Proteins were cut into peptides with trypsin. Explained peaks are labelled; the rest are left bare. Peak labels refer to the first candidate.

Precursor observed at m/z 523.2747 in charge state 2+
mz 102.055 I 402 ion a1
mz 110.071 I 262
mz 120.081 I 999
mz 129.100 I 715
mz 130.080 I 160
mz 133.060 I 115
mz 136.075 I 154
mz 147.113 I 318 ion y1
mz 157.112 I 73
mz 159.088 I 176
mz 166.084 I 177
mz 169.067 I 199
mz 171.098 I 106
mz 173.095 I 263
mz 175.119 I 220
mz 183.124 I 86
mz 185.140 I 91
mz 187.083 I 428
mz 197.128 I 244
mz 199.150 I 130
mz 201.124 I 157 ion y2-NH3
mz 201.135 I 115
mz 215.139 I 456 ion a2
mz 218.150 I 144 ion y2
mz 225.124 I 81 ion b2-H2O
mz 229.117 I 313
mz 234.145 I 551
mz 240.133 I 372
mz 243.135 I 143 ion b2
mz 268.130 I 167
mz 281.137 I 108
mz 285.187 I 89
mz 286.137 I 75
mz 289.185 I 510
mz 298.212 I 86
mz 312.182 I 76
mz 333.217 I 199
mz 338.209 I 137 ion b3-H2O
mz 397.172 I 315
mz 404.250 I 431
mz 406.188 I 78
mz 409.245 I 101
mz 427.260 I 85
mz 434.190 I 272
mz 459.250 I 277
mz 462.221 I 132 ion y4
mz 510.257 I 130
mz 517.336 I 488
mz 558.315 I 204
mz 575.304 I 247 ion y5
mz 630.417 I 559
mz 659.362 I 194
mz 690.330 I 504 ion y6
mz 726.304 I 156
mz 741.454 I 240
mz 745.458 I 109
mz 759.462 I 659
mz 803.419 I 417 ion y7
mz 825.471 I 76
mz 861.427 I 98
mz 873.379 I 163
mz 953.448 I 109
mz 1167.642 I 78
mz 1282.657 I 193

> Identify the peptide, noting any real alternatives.
ELLDLDEAK (prob. 0.99)
Probable second peptide in the scan: EGVELLAVSK [z=2] - y2 = 234.15 | y4 = 404.25 | y5 = 517.34 | y6 = 630.42 | y7 = 759.46